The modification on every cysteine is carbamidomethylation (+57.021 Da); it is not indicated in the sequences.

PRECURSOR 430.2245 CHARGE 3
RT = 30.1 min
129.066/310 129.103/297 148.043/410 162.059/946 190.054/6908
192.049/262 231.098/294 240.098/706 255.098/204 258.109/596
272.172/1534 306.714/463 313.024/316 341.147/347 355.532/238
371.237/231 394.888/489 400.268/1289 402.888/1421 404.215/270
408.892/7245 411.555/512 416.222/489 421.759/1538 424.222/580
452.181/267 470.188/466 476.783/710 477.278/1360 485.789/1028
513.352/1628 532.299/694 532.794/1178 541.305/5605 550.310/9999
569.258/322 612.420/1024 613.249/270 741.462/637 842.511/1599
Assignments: [(272.17, "y2+ +PR"), (400.27, "y3+ +K"), (513.35, "y4+ +L"), (612.42, "y5+ +V"), (306.71, "y5++"), (741.46, "y6+ +E"), (371.24, "y6++"), (842.51, "y7+ +T"), (421.76, "y7++"), (485.79, "y8++ +Q"), (550.31, "y9++ +E"), (190.05, "b1+ +[Acetyl]-M[Oxidation]"), (476.78, "y8-H2O++"), (477.28, "y8-NH3++"), (541.31, "y9-H2O++"), (255.10, "b2-CH4SO+"), (613.25, "b5-CH4SO+"), (162.06, "a1+"), (408.89, "parent-CH4SO+++"), (424.22, "parent-H2O+++"), (231.10, "TE internal"), (240.10, "EQ-H2O internal"), (258.11, "EQ internal")]
Peptide call: [Acetyl]-M[Oxidation]EQTEVLKPR
Confidence: 0.99
Mods: acetylation on the N-terminus and oxidation on M1 | Elemental formula: C54H93N15O19S | Calculated monoisotopic mass: 1287.6493 Da | Precursor error: +1.8 ppm | Intensity explained: 85% | Bond coverage: 8 of 9 | Source protein: Cysteine dioxygenase type 1 (CDO1, Q16878) | Position in protein: 1-10

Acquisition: Source organism: Homo sapiens. The proteins were cleaved with trypsin. Fragmentation type: HCD.